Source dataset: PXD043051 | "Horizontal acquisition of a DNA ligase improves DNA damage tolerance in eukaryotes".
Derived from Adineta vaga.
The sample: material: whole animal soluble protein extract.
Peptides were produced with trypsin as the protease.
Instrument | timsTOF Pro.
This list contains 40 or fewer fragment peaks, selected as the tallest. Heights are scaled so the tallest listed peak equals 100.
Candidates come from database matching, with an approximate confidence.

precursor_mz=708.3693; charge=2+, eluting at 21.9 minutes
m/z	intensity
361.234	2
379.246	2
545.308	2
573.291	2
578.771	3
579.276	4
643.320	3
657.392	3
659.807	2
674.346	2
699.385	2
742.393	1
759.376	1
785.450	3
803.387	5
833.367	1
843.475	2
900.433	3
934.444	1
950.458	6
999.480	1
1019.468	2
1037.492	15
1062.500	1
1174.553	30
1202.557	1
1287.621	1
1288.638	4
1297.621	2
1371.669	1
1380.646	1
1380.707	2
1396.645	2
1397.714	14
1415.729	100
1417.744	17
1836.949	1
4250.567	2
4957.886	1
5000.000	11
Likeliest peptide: KLHSFEEQLER
Match probability: 99%
Lower-ranked matches: none
Modified residues: none | Chemical formula: C62H98N18O20 | Calculated mass: 1414.7205 Da | Bond coverage: 8 of 10 | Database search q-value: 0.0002 | Order taken from the database: L9-R11
Interpreted peaks:
1415.729 parent
1174.553 y9
1037.492 y8
950.458 y7
803.387 y6
579.276 y9-H2O²⁺ 13C
578.771 y9-H2O²⁺
674.346 y5
545.308 y4
379.246 b3
1019.468 y8-H2O
361.234 b3-H2O
1287.621 y10
742.393 b6
999.480 b8